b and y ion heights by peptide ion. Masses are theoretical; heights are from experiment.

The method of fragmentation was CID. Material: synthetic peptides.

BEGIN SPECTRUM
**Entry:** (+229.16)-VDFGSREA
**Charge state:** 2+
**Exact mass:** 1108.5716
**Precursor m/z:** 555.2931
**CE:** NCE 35
329.239;0.080[b1] 375.199;0.010[y3]
444.266;0.990[b2] 446.248;0.320[b6^2]
462.231;0.020[y4] 510.769;0.200[b7^2]
591.334;0.070[b3] 648.355;0.130[b4]
666.321;1.000[y6] 735.387;0.090[b5]
781.348;0.140[y7]
END SPECTRUM

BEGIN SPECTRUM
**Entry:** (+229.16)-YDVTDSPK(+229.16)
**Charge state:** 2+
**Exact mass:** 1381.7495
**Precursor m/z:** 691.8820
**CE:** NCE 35
376.276;0.260[y1] 393.234;0.070[b1]
473.328;0.190[y2] 508.260;0.410[b2]
560.361;0.920[y3] 607.329;0.130[b3]
675.387;0.050[y4] 708.377;0.050[b4]
776.435;0.120[y5] 823.404;1.000[b5]
875.504;0.230[y6] 910.436;0.110[b6]
990.531;0.090[y7]
END SPECTRUM

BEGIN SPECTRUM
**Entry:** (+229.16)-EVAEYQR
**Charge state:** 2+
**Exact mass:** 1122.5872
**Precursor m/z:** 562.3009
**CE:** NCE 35
175.119;0.090[y1] 303.178;0.030[y2]
359.213;0.220[b1] 458.281;0.160[b2]
466.241;0.630[y3] 529.318;0.320[b3]
595.283;0.030[y4] 658.361;1.000[b4]
666.321;0.170[y5] 765.389;0.270[y6]
821.424;0.320[b5] 949.483;0.300[b6]
END SPECTRUM

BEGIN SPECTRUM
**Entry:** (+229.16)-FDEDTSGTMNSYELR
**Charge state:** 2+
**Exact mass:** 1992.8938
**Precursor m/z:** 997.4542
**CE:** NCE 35
288.203;0.060[y2] 377.239;0.090[b1]
417.246;0.020[y3] 492.266;0.510[b2]
580.309;0.030[y4] 621.308;0.160[b3]
667.341;0.060[y5] 736.335;1.000[b4]
781.384;0.070[y6] 809.339;0.020[y14^2]
837.383;0.100[b5] 912.424;0.080[y7]
924.415;0.090[b6] 981.436;0.050[b7]
1013.472;0.040[y8] 1070.494;0.150[y9]
1082.484;0.100[b8] 1157.526;0.170[y10]
1213.524;0.080[b9] 1258.573;0.970[y11]
1327.567;0.090[b10] 1373.600;0.170[y12]
1414.599;0.050[b11] 1502.643;0.300[y13]
1577.663;0.040[b12] 1617.670;0.110[y14]
1706.705;0.160[b13] 1819.789;0.080[b14]
END SPECTRUM

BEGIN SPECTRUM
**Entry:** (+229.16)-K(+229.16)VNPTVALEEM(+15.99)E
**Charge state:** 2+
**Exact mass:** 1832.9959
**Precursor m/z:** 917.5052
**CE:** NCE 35
295.096;0.040[y2] 424.138;0.020[y3]
549.358;0.240[b6^2] 584.876;0.480[b7^2]
587.428;0.080[b1] 641.418;0.320[b8^2]
666.265;0.060[y5] 686.497;0.080[b2]
705.940;0.620[b9^2] 737.302;0.100[y6]
770.461;1.000[b10^2] 800.539;0.260[b3]
836.371;0.020[y7] 843.979;0.320[b11^2]
998.640;0.100[b5] 1034.471;0.100[y9]
1097.708;0.480[b6] 1168.745;0.220[b7]
1281.829;0.240[b8] 1410.872;0.140[b9]
1539.915;0.060[b10]
END SPECTRUM

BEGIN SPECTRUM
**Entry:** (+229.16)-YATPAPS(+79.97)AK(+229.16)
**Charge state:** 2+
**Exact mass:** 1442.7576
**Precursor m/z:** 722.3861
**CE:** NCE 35
356.186;0.010[y4^2] 376.276;0.320[y1]
391.704;0.030[y5^2] 393.234;0.170[b1]
447.313;0.980[y2] 464.271;0.280[b2]
490.754;0.080[y7^2] 565.318;1.000[b3]
614.311;0.180[y3] 662.371;0.070[b4]
711.364;0.260[y4] 733.408;0.440[b5]
782.401;0.300[y5] 830.461;0.050[b6]
879.454;0.370[y6] 980.502;0.100[y7]
997.459;0.060[b7] 1051.539;0.040[y8]
1068.496;0.100[b8]
END SPECTRUM

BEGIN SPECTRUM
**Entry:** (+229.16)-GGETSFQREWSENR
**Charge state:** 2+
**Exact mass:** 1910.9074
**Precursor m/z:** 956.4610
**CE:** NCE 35
289.162;0.250[y2] 344.213;0.036[b2]
418.204;0.036[y3] 473.256;0.322[b3]
505.237;0.071[y4] 574.303;0.179[b4]
611.307;0.036[b9^2] 661.335;0.214[b5]
691.316;0.607[y5] 720.337;0.286[y11^2]
747.862;0.071[b11^2] 784.858;0.036[y12^2]
808.404;0.071[b6] 812.384;0.250[b12^2]
813.369;0.107[y13^2] 820.358;0.250[y6]
869.405;0.536[b13^2] 936.462;0.286[b7]
976.460;0.071[y7] 1092.564;0.179[b8]
1104.518;0.036[y8] 1221.606;0.500[b9]
1251.587;0.071[y9] 1338.619;0.071[y10]
1407.685;0.107[b10] 1439.666;0.179[y11]
1494.718;0.071[b11] 1623.760;1.000[b12]
1625.730;0.036[y13] 1737.803;0.357[b13]
END SPECTRUM

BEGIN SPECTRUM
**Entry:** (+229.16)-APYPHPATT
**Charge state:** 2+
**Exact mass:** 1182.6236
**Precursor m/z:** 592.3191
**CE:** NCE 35
221.113;0.040[y2] 301.207;0.050[b1]
389.203;0.420[y4] 398.260;0.300[b2]
446.748;0.110[b6^2] 482.266;0.380[b7^2]
526.262;0.010[y5] 532.790;0.220[b8^2]
561.323;0.230[b3] 623.315;0.050[y6]
658.376;0.030[b4] 795.435;1.000[b5]
883.431;0.050[y8]
END SPECTRUM

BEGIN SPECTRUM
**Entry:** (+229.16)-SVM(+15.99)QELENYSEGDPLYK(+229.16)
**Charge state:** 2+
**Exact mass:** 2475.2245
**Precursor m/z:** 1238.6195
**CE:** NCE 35
376.276;0.040[y1] 416.271;0.020[b2]
539.339;0.080[y2] 652.423;0.020[y3]
691.365;0.010[b4] 749.476;1.000[y4]
820.407;0.040[b5] 864.503;0.020[y5]
921.524;0.080[y6] 933.491;0.030[b6]
1050.567;0.030[y7] 1062.534;0.070[b7]
1137.599;0.090[y8] 1176.577;0.050[b8]
1300.662;0.040[y9] 1339.640;0.060[b9]
1414.705;0.080[y10] 1426.672;0.020[b10]
1543.748;0.040[y11] 1555.715;0.050[b11]
1612.736;0.010[b12] 1656.832;0.040[y12]
1727.763;0.370[b13] 1785.874;0.020[y13]
1937.900;0.010[b15]
END SPECTRUM

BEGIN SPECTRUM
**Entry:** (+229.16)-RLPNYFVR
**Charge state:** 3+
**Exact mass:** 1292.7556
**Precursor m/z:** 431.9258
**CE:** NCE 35
175.119;0.390[y1] 193.639;0.120[b1^2]
211.132;0.010[y3^2] 250.181;0.040[b2^2]
274.187;0.210[y2] 292.663;0.020[y4^2]
349.685;0.010[y5^2] 355.729;0.180[b4^2]
386.271;0.100[b1] 398.211;0.110[y6^2]
421.256;0.470[y3] 437.261;0.150[b5^2]
454.753;0.080[y7^2] 499.355;0.020[b2]
510.795;0.780[b6^2] 560.329;1.000[b7^2]
584.319;0.290[y4] 596.408;0.020[b3]
698.362;0.060[y5] 710.451;0.030[b4]
795.415;0.070[y6] 873.514;0.020[b5]
908.499;0.020[y7] 1020.583;0.050[b6]
END SPECTRUM